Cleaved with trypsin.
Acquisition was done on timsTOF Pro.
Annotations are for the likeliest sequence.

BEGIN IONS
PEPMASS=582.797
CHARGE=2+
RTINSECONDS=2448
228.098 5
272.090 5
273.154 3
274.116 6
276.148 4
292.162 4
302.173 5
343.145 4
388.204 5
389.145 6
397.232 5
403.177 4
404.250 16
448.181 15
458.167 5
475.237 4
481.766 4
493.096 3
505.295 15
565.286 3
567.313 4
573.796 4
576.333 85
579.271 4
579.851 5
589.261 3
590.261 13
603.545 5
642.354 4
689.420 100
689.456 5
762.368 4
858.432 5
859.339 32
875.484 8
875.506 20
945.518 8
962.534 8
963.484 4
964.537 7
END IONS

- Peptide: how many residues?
  11 residues.

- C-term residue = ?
  Lysine [K].

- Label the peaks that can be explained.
  272.090	b3-H2O
273.154	y3-H2O
302.173	int TLS
389.145	int DSW
404.250	y4
458.167	b4-H2O
481.766	y9(2+)
505.295	y5
573.796	precursor-H2O(2+)
576.333	y6
589.261	b5
689.420	y7
875.506	y8
945.518	y9-NH3
962.534	y9

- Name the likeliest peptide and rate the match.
  SDSWLATLSGK
How sure: near certain